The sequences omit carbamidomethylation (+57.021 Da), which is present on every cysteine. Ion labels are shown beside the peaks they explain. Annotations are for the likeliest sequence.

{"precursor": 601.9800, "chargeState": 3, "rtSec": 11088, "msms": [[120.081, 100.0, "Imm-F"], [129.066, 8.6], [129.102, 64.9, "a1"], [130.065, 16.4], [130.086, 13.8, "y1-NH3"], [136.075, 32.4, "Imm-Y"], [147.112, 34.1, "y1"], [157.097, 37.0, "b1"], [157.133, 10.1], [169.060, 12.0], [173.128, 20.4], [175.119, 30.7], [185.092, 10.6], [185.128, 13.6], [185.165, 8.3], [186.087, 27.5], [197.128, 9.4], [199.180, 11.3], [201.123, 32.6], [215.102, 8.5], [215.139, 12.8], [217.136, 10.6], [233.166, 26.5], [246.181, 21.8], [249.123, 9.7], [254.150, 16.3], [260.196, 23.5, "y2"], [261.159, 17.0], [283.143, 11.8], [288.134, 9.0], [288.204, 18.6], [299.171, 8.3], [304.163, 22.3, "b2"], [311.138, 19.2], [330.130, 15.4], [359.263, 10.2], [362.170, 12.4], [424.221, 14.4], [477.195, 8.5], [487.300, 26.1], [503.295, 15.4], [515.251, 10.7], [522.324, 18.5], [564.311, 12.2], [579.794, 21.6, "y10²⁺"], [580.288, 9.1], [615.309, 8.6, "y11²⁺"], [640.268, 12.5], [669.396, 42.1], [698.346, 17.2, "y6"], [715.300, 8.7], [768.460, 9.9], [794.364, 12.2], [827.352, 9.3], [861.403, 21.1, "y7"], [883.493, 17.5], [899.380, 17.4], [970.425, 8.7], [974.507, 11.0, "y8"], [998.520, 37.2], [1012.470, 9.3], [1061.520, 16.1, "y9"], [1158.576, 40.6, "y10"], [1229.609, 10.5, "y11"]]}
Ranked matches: {"(carb)-IFASIAPSIYGHEDIK": 0.99}
Chemical formula: C83H126N20O25; Precursor mass error: -1.2 ppm; Bonds covered: 10 of 15; Organism: Homo sapiens; Measured neutral mass: 1802.918 Da; Stretches of unproven order: A3-I5, G11-D14

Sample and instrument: Source organism: Homo sapiens. Sample conditions: run type: fraction series; strain: HEK293; material: cells; dose: 250 µg peptide; fraction: 02. The proteins were cleaved with trypsin. The data were collected using HCD fragmentation.